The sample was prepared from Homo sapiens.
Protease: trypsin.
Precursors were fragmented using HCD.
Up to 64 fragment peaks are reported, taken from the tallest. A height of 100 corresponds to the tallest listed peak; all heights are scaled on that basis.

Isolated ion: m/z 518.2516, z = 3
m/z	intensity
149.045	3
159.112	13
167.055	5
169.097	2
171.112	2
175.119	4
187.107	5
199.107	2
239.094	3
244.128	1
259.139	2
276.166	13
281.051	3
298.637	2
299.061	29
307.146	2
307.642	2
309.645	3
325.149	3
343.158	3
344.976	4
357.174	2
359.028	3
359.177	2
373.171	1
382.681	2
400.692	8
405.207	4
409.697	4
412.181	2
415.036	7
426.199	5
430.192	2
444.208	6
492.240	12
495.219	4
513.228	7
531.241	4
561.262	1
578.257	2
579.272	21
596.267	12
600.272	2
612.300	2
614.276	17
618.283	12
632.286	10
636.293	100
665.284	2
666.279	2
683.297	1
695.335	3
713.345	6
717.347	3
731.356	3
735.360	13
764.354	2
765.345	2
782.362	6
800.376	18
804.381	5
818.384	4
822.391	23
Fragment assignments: 175.119: y1+; 276.166: y2+; 405.207: y3+; 492.240: y4+; 579.272: y5+; 636.293: y6+; 735.360: y7+; 822.391: y8+; 199.107: b2+; 373.171: b4+; 444.208: b5+; 531.241: b6+; 632.286: b7+; 731.356: b8+; 818.384: b9+; 259.139: y2-NH3+; 561.262: y5-H2O+; 618.283: y6-H2O+; 309.645: y6-H2O++; 717.347: y7-H2O+; 359.177: y7-H2O++; 804.381: y8-H2O+; 426.199: b5-H2O+; 513.228: b6-H2O+; 614.276: b7-H2O+; 713.345: b8-H2O+; 800.376: b9-H2O+; 171.112: a2+; 159.112: int. VS-CO; 169.097: int. VS-H2O; 187.107: int. VS; 244.128: int. SVG; 343.158: int. PSSA; 430.192: int. PSSAS
Ranking:
  TPSSASTVSVGSSETR | confident, 99%
Modifications: none
Elemental formula: C61H105N19O28
Monoisotopic mass: 1551.7376 Da
Precursor mass error: -3.0 ppm
Protein: Tumor protein 63 (TP63, Q9H3D4)
Position in protein: 619-634
Neutral mass: 1551.733 Da